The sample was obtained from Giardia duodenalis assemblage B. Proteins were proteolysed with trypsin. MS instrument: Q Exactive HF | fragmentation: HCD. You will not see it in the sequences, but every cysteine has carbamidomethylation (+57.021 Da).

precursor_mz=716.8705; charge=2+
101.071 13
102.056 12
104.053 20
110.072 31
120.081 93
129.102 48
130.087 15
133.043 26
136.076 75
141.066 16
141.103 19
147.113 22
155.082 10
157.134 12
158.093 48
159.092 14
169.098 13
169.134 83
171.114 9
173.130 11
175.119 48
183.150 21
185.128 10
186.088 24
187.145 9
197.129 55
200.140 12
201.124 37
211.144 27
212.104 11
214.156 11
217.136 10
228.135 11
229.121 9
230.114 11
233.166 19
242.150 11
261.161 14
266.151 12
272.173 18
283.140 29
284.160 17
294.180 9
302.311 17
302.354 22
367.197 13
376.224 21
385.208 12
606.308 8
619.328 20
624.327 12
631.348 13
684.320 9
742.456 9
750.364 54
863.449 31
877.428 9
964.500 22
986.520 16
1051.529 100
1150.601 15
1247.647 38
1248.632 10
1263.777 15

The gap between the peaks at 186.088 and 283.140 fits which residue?
Taking the difference yields 97.052, in agreement with proline (P), residue mass 97.053.

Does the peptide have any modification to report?
No, there is none to report.

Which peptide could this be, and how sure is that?
NAPVSTIMAEIMR - firm

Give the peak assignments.
1051.53 y9 | 750.36 y6 | 158.09 a2 | 175.12 y1 | 1247.65 y11 | 863.45 y7 | 283.14 b3 | 186.09 b2 | 964.50 y8 | 619.33 y5 | 104.05 imm. M | 284.16 internal-PVS | 1150.60 y10 | 266.15 internal-PVS-H2O | 624.33 y11^2+ | 102.06 imm. E | 385.21 internal-PVST

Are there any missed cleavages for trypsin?
None were missed.

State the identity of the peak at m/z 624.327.
m/z 624.327 = y11^2+; the last 11 residues (PVSTIMAEIMR), charge 2+.

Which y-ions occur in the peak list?
y1, y5, y6, y7, y8, y9, y10 and y11.

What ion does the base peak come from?
m/z 1051.529: y9, the last 9 residues (STIMAEIMR), charge 1+.